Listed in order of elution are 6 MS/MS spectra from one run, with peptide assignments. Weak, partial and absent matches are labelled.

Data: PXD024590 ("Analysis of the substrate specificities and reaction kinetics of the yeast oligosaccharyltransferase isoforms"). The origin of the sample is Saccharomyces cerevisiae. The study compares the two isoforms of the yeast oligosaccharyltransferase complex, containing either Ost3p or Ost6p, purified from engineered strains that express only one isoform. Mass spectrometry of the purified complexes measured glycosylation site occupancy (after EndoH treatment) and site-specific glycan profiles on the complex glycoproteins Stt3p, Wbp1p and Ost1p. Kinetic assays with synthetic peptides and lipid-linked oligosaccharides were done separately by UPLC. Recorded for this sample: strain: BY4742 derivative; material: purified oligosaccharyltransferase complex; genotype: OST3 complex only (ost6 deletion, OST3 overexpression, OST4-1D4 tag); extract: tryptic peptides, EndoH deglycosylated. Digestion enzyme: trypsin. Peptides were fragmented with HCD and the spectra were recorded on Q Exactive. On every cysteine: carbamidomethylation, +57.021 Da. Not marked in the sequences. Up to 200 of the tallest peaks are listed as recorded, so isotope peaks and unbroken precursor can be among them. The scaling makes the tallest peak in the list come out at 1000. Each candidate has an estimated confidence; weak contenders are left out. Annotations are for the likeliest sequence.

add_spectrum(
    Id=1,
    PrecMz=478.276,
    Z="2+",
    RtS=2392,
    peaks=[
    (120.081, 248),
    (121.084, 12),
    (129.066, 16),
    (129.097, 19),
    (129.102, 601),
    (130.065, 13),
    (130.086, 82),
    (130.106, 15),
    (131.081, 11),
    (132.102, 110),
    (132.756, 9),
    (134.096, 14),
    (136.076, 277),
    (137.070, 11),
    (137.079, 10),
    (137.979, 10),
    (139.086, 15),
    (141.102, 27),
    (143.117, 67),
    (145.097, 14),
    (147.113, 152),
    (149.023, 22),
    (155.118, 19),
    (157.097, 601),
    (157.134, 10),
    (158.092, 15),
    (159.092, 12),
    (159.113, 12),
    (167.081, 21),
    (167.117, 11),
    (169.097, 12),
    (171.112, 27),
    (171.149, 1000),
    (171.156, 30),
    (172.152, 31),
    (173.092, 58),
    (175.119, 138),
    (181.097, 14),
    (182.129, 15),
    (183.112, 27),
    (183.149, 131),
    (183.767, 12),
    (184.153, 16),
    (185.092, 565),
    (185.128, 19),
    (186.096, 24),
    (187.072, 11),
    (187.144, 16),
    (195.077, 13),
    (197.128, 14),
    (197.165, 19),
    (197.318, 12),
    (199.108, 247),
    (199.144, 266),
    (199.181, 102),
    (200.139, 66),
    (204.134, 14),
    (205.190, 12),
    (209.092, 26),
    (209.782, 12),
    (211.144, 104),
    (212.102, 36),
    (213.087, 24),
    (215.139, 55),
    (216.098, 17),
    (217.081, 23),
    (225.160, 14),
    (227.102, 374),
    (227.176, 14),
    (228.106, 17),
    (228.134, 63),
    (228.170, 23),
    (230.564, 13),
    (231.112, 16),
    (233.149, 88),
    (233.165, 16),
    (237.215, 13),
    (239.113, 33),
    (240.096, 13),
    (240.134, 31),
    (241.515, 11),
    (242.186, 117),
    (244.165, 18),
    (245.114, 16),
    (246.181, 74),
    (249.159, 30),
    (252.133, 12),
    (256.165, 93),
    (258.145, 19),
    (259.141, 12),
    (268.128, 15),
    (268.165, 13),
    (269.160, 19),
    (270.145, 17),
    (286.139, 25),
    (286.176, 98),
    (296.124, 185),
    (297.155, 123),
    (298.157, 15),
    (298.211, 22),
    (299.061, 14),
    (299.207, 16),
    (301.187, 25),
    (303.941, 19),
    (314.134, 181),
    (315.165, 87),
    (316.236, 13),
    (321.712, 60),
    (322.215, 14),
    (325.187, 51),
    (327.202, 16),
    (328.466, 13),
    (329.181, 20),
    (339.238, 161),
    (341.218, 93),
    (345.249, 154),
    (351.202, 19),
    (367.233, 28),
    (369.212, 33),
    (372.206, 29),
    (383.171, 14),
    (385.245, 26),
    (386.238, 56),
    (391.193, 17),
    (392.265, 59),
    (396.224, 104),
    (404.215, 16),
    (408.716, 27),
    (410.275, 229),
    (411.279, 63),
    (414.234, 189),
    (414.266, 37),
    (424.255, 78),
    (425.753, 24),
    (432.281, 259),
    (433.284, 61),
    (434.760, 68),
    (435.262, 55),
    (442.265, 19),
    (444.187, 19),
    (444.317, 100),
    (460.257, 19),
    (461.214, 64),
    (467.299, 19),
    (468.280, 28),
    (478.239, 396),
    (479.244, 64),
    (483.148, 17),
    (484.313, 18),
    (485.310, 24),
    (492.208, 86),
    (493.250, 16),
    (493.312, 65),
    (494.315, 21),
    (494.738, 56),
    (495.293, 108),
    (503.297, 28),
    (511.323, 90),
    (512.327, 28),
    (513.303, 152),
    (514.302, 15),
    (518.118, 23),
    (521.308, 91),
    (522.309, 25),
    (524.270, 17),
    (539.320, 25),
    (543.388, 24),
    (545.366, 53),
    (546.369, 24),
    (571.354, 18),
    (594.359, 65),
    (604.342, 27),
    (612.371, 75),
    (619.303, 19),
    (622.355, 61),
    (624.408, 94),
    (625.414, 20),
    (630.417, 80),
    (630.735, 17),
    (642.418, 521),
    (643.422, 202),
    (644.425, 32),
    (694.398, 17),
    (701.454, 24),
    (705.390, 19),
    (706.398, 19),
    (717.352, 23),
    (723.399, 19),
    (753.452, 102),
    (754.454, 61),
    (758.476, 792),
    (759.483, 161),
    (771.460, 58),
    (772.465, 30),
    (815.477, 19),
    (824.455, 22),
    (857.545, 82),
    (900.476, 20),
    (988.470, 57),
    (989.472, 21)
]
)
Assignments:
y1 +L	132.102
y2 +T	233.149
y4 +KA	432.281
y5 +I	545.366
y6 +P	642.418
y6^2	321.712
y7 +E	771.460
y7^2	386.238
y8^2 +P	434.760
b2 +SP	185.092
b3 +E	314.134
b5 +PI	524.270
b7 +KA	723.399
b8 +T	824.455
y2-18	215.139
y3-18	286.176
y4-18	414.266
y6-18	624.408
y7-18	753.452
y8-18^2	425.753
b2-18	167.081
b3-18	296.124
b7-18	705.390
b8-17^2	404.215
a2	157.097
a3	286.139
int KAT	301.187
int PIK	339.238
int PIKA	410.275
int EPIK	468.280
int PIKAT	511.323
b2+i	186.096
y6^2+i	322.215
int PIKA+i	411.279
y4+i	433.284
y8^2+i	435.262
int PIKAT+i	512.327
y5+i	546.369
y6-18+i	625.414
y6+i	643.422
y6+2i	644.425
y7-18+i	754.454
y7+i	772.465
Peptide call: SPEPIKATL (prob. 0.99)
Backbone bonds with an ion: 7 of 8
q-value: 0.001

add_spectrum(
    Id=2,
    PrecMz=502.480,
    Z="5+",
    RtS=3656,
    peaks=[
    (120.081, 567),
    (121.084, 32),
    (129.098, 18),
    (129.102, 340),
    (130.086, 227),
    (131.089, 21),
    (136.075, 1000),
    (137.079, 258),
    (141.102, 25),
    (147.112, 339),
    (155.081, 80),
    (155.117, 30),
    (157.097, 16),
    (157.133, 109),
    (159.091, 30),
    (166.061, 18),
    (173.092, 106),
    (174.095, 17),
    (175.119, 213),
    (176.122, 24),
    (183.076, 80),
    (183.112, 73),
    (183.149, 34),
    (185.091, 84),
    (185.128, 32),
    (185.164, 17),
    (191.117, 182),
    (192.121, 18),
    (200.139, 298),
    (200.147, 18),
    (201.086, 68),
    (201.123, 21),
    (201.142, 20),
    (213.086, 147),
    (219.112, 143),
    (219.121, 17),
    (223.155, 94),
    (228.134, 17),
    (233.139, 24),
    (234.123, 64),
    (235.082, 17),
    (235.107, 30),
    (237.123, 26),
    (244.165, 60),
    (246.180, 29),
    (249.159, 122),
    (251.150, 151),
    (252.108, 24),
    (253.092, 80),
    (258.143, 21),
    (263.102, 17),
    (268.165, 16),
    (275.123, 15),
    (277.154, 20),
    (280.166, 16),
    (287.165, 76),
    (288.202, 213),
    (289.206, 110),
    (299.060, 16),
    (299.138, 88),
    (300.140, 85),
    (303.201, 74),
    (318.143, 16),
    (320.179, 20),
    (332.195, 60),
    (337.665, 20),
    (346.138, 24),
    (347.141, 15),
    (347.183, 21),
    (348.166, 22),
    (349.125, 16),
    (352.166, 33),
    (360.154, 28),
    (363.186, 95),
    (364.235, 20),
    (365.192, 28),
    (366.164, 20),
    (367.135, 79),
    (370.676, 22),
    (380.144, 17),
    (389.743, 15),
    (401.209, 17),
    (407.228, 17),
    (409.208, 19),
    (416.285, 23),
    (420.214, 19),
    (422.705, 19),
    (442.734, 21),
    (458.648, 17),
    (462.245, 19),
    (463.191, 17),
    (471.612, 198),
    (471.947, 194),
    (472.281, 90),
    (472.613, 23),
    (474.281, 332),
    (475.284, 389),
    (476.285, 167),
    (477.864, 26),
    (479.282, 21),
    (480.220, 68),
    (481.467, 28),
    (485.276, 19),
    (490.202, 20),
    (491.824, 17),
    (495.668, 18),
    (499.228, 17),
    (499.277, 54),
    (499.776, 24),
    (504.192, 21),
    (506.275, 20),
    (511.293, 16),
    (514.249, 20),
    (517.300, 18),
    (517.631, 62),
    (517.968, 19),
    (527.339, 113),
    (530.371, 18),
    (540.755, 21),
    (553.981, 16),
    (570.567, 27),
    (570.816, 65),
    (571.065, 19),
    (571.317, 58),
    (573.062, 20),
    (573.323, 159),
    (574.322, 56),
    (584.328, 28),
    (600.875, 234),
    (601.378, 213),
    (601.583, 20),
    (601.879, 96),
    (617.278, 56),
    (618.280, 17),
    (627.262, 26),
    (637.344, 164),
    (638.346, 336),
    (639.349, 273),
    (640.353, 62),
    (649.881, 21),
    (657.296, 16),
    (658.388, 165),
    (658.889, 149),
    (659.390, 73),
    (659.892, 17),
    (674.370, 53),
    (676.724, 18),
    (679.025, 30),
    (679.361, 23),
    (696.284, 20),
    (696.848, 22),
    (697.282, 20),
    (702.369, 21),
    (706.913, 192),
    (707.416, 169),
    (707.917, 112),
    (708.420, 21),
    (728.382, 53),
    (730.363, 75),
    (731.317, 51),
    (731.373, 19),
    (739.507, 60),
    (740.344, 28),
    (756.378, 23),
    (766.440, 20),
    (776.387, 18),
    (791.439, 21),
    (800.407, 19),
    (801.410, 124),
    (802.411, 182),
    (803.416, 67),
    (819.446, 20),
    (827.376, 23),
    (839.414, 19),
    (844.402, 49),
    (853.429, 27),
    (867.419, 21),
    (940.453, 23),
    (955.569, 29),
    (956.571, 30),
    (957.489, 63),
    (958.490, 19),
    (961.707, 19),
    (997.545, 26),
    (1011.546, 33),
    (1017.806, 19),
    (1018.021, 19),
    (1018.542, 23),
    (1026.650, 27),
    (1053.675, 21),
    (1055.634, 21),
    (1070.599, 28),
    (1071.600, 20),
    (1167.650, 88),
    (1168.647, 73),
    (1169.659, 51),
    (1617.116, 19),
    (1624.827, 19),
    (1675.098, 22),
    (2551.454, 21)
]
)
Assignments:
y1 +K	147.112
y2 +V	246.180
y3 +G	303.201
y4 +L	416.285
y7 +PLL	739.507
y9^2 +SR	491.824
y10 +A	1053.675
y10^2	527.339
y11^2 +F	600.875
y12^2 +D	658.388
y13^2 +P	706.913
y13^3	471.612
y14^3 +H	517.300
b2 +NL	228.134
b3 +H	365.192
b4 +D	480.220
b6 +NH	731.317
b6^2	366.164
b7 +L	844.402
b7^2	422.705
b8 +L	957.489
y1-18	129.102
y1-17	130.086
y12-17^2	649.881
y14-18^2	766.440
b3-18	347.183
b3-17	348.166
b4-17	463.191
b7-17	827.376
b8-17	940.453
a2	200.139
int PDF	360.154
int HLL	364.235
int HDN	367.135
int FASR	462.245
int HDNH	504.192
immonium F	120.081
immonium F+i	121.084
y1-17+i	131.089
y13^3+i	471.947
y13^3+2i	472.281
y13^3+3i	472.613
y14^3+i	517.631
y14^3+2i	517.968
y11^2+i	601.378
y11^2+2i	601.879
y12^2+i	658.889
y12^2+2i	659.390
y12^2+3i	659.892
y13^2+i	707.416
y13^2+2i	707.917
y13^2+3i	708.420
b8+i	958.490
Peptide call: NLHDNHLLHPDFASRPLLLGVK selected as M+2 (prob. 0.98)
Backbone bonds with an ion: 16 of 21
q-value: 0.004

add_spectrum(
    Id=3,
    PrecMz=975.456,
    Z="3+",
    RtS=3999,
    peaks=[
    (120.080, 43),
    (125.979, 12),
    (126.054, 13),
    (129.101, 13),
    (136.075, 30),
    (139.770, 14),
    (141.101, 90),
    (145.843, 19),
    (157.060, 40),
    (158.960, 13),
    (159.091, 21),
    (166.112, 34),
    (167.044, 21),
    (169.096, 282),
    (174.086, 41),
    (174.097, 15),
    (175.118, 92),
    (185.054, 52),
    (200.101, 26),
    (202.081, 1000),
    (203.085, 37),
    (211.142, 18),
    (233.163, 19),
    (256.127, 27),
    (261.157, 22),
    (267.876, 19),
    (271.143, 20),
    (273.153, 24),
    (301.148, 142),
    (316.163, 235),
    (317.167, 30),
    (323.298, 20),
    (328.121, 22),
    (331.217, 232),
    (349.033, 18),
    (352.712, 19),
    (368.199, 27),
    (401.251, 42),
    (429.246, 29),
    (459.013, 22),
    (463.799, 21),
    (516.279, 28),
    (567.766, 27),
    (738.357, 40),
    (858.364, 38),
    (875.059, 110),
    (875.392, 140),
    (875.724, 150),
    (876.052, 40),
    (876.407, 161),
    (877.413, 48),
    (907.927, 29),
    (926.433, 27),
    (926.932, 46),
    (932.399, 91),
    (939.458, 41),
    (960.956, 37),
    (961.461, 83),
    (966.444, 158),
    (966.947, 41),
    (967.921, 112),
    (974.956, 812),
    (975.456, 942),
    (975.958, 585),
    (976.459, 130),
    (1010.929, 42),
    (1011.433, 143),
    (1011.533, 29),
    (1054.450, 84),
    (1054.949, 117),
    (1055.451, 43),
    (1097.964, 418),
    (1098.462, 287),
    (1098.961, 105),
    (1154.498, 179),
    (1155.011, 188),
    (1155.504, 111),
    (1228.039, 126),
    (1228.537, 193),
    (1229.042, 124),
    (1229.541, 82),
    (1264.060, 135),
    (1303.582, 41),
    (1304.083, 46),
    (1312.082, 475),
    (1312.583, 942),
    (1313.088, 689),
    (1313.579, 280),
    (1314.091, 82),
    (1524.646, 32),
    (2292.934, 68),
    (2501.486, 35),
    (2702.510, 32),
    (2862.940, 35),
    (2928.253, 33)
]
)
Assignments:
y1 +R	175.118
y2 +R	331.217
y2^2	166.112
y7	876.407
y16^2	858.364
y19^2 +SAF	1010.929
y20^2 +S	1054.450
y21^2 +S	1097.964
y22^2 +L	1154.498
y23^2 +F	1228.039
y25^2 +PA	1312.082
y25^3	875.059
b2 +SN	202.081
b3 +V	301.148
b2-17	185.054
a2	174.086
a3	273.153
int PA-28	141.101
int PA	169.096
int FL-28	233.163
int FL	261.157
int PAF	316.163
int PAFL	429.246
int PAFLS	516.279
immonium F	120.080
b2+i	203.085
int PAF+i	317.167
y25^3+i	875.392
y25^3+2i	875.724
y25^3+3i	876.052
y7+i	877.413
y19^2+i	1011.433
y20^2+i	1054.949
y20^2+2i	1055.451
y21^2+i	1098.462
y21^2+2i	1098.961
y23^2+i	1228.537
y23^2+2i	1229.042
y23^2+3i	1229.541
y25^2+i	1312.583
y25^2+2i	1313.088
y25^2+3i	1313.579
Peptide call: SNVPAFLSSSAFSSTSSTSSDSEDVDRR selected as M+1 (prob. 0.90)
Backbone bonds with an ion: 11 of 27
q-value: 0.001

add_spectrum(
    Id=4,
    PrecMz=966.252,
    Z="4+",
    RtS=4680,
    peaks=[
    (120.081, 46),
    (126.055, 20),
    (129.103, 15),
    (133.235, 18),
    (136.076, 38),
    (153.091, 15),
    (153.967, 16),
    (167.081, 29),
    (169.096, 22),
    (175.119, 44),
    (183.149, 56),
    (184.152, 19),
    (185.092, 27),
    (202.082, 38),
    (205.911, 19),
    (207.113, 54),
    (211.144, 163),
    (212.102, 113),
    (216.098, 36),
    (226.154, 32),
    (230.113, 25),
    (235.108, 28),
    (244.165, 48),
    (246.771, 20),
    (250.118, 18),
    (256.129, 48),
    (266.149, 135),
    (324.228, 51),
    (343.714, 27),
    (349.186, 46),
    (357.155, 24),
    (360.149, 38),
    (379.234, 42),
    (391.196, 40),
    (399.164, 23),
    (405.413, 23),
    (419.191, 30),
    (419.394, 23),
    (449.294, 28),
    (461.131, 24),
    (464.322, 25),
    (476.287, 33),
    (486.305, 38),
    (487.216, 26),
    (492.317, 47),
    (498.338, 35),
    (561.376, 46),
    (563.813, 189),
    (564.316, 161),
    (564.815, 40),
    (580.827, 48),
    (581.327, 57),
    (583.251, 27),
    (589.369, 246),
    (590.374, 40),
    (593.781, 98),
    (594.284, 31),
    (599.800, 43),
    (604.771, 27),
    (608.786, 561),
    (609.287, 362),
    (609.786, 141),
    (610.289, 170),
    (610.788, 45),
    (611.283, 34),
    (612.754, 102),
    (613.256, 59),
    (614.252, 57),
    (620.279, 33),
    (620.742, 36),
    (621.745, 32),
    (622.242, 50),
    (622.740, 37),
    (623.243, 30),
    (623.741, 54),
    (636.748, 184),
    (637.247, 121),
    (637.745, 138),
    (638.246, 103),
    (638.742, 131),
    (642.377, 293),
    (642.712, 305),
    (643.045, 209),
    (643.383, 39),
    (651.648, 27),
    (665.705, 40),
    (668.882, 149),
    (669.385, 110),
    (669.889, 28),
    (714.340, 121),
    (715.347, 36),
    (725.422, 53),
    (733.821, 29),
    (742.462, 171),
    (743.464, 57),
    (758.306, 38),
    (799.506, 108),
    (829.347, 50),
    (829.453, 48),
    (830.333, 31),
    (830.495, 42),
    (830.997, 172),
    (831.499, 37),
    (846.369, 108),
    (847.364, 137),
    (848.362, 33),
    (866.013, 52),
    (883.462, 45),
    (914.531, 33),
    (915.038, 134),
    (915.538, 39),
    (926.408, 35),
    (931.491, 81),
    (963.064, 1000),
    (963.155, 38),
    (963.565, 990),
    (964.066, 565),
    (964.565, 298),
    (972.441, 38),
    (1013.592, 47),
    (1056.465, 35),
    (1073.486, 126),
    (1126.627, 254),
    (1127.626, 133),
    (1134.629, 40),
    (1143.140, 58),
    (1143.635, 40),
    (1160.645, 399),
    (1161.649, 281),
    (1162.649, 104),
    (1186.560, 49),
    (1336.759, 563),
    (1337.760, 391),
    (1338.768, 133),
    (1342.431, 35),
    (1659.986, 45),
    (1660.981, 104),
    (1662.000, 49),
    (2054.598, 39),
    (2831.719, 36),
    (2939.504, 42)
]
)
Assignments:
y2 +PK	244.165
y4 +NK	486.305
y7 +SQQ	829.453
y10 +PSL	1126.627
y10^2	563.813
y12 +PL	1336.759
y12^2	668.882
y13^2 +L	725.422
y15 +PL	1659.986
y15^2	830.495
y16^2 +A	866.013
y17^2 +P	914.531
y18^2 +P	963.064
y18^3	642.377
y19^2 +T	1013.592
b3 +ASA	230.113
y1-18	129.103
y2-18	226.154
b3-18	212.102
b9-18	846.369
b9-17	847.364
int APS	256.129
int PPA	266.149
int PLL	324.228
int GSNT	360.149
int PAPL	379.234
int PPAPL	476.287
int PSTSN	487.216
int PAPLL	492.317
int PPAPLL	589.369
immonium F	120.081
y10^2+i	564.316
y10^2+2i	564.815
int PPAPLL+i	590.374
y18^3+i	642.712
y18^3+2i	643.045
y18^3+3i	643.383
y12^2+i	669.385
y12^2+2i	669.889
y15^2+i	830.997
y15^2+2i	831.499
b9-17+i	848.362
y17^2+i	915.038
y17^2+2i	915.538
y18^2+i	963.565
y18^2+2i	964.066
y18^2+3i	964.565
y10+i	1127.626
y12+i	1337.760
y12+2i	1338.768
y15+i	1660.981
Peptide call: ASAFSNNTAPSTSNNIGSNTPPAPLLPLPSLSQQNKPK selected as M+1 (prob. 0.75) / ASAFSNNTAPSTSNNIGSN[Deamidated]TPPAPLLPLPSLSQQNKPK (prob. 0.10)
A deamidated peptide is hard to tell from a heavier isotope of the unmodified one.

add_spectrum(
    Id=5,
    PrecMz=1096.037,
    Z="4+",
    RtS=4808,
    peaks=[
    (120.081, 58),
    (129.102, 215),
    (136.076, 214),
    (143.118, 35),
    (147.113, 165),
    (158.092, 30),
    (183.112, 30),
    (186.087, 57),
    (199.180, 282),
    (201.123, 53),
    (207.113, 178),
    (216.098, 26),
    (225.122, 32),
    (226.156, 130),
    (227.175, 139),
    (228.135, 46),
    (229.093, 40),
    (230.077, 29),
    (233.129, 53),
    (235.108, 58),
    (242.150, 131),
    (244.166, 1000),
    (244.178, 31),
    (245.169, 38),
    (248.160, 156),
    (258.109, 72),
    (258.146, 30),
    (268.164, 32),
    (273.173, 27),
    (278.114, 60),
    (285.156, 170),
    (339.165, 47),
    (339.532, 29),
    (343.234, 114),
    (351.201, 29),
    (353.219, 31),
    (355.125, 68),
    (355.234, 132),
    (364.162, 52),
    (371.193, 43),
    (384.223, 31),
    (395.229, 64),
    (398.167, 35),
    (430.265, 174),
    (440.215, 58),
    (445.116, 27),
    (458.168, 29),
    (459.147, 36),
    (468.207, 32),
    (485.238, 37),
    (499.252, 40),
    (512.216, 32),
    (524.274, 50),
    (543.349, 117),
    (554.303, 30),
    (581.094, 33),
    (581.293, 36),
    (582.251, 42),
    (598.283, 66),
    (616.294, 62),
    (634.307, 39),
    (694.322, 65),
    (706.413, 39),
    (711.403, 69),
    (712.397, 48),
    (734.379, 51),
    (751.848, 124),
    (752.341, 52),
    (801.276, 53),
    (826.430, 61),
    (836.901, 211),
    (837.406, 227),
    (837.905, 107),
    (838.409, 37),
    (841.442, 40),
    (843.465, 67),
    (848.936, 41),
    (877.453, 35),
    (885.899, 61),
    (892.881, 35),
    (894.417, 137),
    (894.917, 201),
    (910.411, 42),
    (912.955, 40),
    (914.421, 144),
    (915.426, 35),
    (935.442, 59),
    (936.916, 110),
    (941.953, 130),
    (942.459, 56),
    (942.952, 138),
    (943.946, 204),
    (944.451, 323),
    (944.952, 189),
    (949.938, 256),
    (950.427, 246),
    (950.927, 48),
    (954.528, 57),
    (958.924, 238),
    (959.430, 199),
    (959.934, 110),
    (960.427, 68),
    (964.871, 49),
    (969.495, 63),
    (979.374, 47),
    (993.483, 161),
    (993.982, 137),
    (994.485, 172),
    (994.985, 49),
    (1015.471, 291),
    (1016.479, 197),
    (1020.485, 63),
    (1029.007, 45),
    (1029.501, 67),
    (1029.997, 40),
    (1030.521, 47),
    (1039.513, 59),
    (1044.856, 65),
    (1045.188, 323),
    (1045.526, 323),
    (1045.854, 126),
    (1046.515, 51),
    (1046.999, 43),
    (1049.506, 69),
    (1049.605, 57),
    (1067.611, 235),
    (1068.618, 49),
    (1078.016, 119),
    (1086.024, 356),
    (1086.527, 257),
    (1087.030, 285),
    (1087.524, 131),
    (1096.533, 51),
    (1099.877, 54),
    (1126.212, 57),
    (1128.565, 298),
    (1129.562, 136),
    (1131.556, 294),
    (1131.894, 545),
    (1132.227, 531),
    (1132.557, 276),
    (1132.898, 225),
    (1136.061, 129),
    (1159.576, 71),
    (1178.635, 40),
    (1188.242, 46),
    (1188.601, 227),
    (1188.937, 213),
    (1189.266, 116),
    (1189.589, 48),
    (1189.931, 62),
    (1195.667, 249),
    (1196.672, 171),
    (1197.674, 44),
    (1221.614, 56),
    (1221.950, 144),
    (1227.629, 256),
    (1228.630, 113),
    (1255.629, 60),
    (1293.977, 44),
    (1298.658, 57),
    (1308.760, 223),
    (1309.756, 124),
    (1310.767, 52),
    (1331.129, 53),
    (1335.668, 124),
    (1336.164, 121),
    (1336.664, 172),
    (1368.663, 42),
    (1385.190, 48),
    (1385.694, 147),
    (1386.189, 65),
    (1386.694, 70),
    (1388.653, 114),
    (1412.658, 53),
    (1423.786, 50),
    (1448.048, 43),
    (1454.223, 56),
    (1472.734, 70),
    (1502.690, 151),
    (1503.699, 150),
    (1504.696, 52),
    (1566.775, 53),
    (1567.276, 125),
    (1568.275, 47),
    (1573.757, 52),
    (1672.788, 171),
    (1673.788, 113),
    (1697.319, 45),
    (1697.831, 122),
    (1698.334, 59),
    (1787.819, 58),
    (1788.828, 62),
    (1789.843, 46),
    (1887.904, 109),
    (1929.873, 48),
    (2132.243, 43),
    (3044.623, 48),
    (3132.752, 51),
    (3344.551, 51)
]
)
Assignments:
y1 +K	147.113
y2 +P	244.166
y3 +V	343.234
y4 +S	430.265
y5 +L	543.349
y6 +Y	706.413
y7 +H	843.465
y10 +NSD	1159.576
y12 +ND	1388.653
y13 +N	1502.690
y13^2	751.848
y15 +GI	1672.788
y15^2	836.901
y16 +D	1787.819
y16^2	894.417
y17^2 +V	943.946
y18^2 +V	993.483
y19^2 +A	1029.007
y20^2 +N	1086.024
b2 +LL	227.175
b3 +Q	355.234
b6 +ENL	711.403
b7 +D	826.430
b8 +K	954.528
b9 +L	1067.611
b10 +Q	1195.667
b11 +I	1308.760
y1-18	129.102
y2-18	226.156
y16-17^2	885.899
y17-17^2	935.442
y19-17^2	1020.485
b5-17	581.293
b9-18	1049.605
b10-17	1178.635
a2	199.180
int NA-28	158.092
int LS-18	183.112
int NA	186.087
int LS	201.123
int NL	228.135
int NN	229.093
int ND	230.077
int LQ	242.150
int QE	258.109
int VNA	285.156
int LQE	371.193
int VNAV	384.223
int NDND	459.147
int LQEN	485.238
immonium Y	136.076
y2+i	245.169
y15^2+i	837.406
y15^2+2i	837.905
y15^2+3i	838.409
y16^2+i	894.917
y17^2+i	944.451
y17^2+2i	944.952
y18^2+i	993.982
y18^2+2i	994.485
y18^2+3i	994.985
y19^2+i	1029.501
y19^2+2i	1029.997
b9+i	1068.618
y20^2+i	1086.527
y20^2+2i	1087.030
y20^2+3i	1087.524
b10+i	1196.672
b10+2i	1197.674
b11+i	1309.756
b11+2i	1310.767
y13+i	1503.699
y13+2i	1504.696
y15+i	1673.788
y16+i	1788.828
y16+2i	1789.843
Peptide call: LLQENLDKLQINDNDNNNVNAVVDGINNDNSDHYLSVPK selected as M+3 (prob. 0.45) / LLQENLDKLQIN[Deamidated]DNDNNNVNAVVDGINNDNSDHYLSVPK selected as M+2 (prob. 0.35)
A deamidated peptide is hard to tell from a heavier isotope of the unmodified one.

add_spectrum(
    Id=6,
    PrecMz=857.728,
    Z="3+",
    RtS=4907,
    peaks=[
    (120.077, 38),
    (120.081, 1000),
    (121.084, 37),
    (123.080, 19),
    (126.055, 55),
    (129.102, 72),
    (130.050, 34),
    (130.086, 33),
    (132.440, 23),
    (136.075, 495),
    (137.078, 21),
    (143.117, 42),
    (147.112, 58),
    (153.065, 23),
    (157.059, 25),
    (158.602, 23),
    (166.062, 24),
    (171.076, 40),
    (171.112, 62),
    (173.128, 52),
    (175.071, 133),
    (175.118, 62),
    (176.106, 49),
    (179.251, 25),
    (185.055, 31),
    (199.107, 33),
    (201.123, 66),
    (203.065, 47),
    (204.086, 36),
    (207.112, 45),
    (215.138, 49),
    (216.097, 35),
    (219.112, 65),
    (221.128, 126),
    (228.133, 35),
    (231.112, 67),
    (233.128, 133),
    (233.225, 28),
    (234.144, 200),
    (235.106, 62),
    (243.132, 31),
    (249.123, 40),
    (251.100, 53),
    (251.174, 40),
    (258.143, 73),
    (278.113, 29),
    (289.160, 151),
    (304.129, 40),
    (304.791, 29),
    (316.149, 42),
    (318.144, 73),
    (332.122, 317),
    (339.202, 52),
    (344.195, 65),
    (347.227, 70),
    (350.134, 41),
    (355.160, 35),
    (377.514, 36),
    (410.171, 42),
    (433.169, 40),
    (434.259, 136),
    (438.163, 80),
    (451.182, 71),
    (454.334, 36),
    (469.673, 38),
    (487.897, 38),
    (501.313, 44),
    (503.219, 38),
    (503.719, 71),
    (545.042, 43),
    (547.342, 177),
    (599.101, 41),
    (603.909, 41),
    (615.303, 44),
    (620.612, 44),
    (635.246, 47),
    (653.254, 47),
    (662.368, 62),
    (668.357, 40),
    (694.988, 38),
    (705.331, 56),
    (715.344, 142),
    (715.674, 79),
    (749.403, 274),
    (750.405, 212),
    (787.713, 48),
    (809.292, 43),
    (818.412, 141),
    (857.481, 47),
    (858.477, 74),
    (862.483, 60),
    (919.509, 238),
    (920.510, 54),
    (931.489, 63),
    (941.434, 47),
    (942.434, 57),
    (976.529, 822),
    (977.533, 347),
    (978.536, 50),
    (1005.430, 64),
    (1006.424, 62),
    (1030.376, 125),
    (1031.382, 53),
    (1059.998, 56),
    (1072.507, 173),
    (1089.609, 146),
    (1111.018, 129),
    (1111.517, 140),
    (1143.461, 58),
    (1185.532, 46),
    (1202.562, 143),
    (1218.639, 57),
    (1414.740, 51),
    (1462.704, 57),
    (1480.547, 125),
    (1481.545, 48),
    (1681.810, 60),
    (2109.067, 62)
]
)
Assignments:
y1 +K	147.112
y2 +S	234.144
y3 +I	347.227
y4 +S	434.259
y5 +L	547.342
y6 +D	662.368
y7 +S	749.403
y8 +L	862.483
y9 +G	919.509
y10 +G	976.529
y11 +L	1089.609
y20^2	1059.998
b2 +DS	203.065
b3 +F	350.134
b4 +T	451.182
b13	1480.547
y1-18	129.102
y1-17	130.086
y16-17	1681.810
b2-18	185.055
b3-18	332.122
b4-18	433.169
a2	175.071
int LG-28	143.117
int LG	171.112
int LS-28	173.128
int LS	201.123
int SF-28	207.112
int EL-28	215.138
int FT-28	221.128
int LGG	228.133
int FT-18	231.112
int SF	235.106
int EL	243.132
int FT	249.123
int GLS	258.143
int LSD	316.149
immonium F	120.081
immonium F+i	121.084
y7+i	750.405
y9+i	920.510
y10+i	977.533
y10+2i	978.536
b13+i	1481.545
Peptide call: DSFTSGM[Oxidation]EHVDEELGGLSDLSISK selected as M+2 (prob. 0.99)
Backbone bonds with an ion: 14 of 23
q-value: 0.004